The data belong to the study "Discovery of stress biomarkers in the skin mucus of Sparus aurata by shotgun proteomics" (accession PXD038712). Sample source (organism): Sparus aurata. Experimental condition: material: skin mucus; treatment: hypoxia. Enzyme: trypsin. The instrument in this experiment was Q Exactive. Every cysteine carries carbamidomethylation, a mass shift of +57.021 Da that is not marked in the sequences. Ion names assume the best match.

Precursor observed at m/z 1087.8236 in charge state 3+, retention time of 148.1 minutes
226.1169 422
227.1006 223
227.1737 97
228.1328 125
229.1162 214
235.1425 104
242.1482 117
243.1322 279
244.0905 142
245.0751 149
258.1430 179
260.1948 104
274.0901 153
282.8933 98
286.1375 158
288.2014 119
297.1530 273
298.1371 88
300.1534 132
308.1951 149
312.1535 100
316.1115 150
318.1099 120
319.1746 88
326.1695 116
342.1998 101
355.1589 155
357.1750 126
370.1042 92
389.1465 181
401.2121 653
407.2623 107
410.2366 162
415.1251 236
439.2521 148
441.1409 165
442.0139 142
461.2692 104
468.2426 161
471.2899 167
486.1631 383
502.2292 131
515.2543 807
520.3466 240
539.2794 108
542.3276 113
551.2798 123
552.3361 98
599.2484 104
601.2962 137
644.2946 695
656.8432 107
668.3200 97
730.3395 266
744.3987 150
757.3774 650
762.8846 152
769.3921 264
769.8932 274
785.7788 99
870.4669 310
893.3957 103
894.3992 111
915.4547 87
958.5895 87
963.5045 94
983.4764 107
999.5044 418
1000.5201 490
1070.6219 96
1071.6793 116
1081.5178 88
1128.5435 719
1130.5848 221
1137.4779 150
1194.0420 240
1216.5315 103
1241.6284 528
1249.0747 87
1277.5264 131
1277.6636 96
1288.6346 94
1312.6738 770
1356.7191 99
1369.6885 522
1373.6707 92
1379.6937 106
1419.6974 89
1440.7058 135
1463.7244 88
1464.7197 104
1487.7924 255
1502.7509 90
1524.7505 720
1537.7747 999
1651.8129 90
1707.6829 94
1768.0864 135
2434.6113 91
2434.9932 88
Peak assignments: 401.2121 y3 +PER | 515.2543 y4 +N | 644.2946 y5 +E | 757.3774 y6 +L | 870.4669 y7 +I | 999.5044 y8 +E | 1128.5435 y9 +E | 1241.6284 y10 +L | 1312.6738 y11 +A | 656.8432 y11^2 | 1369.6885 y12 +G | 1440.7058 y13 +A | 1537.7747 y14 +P | 769.3921 y14^2 | 1651.8129 y15 +N | 601.2962 b6 | 730.3395 b7 +E | 893.3957 b8 +Y | 1137.4779 b10 +DE | 1277.5264 b12-H2O | 1707.6829 b16-NH3 | 226.1169 int PAG | 227.1006 int PE | 227.1737 int IL | 242.1482 int GAL | 243.1322 int LE | 244.0905 int EN | 245.0751 int DE | 286.1375 int AVD | 297.1530 int PAGA | 300.1534 int DAL | 316.1115 int AED | 357.1750 int LEN | 410.2366 int PAGAL | 539.2794 int PAGALE | 769.8932 y14^2 13C | 894.3992 b8 13C
Potential peptides:
1) MAVDALEYDESAEDANPAGALEEILENPER: 90%
Modifications: none
Theoretical neutral mass: 3260.4667 Da
Mass error: -5.4 ppm
Share of listed intensity explained: 56%